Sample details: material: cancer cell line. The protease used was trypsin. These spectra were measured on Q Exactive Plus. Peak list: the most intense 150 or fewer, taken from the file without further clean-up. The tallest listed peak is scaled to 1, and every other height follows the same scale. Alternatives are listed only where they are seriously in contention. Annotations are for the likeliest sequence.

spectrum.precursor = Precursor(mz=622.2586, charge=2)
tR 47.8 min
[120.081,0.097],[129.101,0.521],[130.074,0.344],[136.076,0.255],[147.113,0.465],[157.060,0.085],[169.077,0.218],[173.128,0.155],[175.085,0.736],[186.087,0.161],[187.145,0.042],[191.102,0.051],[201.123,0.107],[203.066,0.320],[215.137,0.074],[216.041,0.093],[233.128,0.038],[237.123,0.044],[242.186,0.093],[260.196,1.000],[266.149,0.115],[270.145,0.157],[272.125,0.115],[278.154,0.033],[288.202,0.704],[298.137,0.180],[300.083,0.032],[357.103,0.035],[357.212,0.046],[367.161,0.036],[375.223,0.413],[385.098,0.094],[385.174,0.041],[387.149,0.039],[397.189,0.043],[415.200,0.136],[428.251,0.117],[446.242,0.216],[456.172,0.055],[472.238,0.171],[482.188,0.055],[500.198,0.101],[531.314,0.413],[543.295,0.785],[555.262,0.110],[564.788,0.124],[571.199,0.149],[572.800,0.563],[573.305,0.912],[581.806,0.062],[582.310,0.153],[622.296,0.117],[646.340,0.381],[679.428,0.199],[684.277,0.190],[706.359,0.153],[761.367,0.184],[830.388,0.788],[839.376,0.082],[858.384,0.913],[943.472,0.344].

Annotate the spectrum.
147.113 → y1
260.196 → y2
375.223 → y3
531.314 → y5
646.340 → y6
761.367 → y7
203.066 → b2
129.101 → y1-H2O
242.186 → y2-H2O
357.212 → y3-H2O
830.388 → y8-H3PO4
456.172 → y8-NH3^2
943.472 → y9-H3PO4
472.238 → y9-H3PO4^2
298.137 → b3-H2O
385.174 → b4-H3PO4
500.198 → b5-H3PO4
272.125 → DGV internal
387.149 → DDGV internal

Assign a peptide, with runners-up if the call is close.
DSLS[Phospho]DDGVDLK (0.99)